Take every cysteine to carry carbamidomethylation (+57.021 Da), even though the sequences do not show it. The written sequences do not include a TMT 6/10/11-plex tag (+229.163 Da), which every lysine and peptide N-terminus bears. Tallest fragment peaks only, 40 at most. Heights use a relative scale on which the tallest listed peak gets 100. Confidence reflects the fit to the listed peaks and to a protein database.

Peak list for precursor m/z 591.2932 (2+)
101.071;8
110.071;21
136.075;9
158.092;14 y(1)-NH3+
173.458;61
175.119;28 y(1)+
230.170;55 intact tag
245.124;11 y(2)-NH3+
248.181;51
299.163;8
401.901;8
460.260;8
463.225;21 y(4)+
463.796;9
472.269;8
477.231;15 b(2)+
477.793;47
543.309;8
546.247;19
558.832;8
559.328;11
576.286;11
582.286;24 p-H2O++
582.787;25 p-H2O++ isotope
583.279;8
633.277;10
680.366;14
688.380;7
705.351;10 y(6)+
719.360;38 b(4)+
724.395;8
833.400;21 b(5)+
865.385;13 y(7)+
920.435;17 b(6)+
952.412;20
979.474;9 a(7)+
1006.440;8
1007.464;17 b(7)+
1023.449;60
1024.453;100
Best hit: SCLENSSR
Probability: 99%
Chemical formula: C43[13C]4H81N14[15N]O18S; Theoretical neutral mass: 1180.5709 Da; Precursor mass error: +0.8 ppm; Bonds covered: 6 of 7; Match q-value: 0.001; Species: Homo sapiens; Precursor neutral mass: 1180.572 Da; Residues whose order the peaks leave open: L3-E4

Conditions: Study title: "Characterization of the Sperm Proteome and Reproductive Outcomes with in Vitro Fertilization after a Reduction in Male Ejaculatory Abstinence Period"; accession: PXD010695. Sample origin: Homo sapiens. Sample details: material: sperm from semen; clinical group: normal. Digestion protease: trypsin. Note that the data were acquired on Orbitrap Fusion with HCD fragmentation.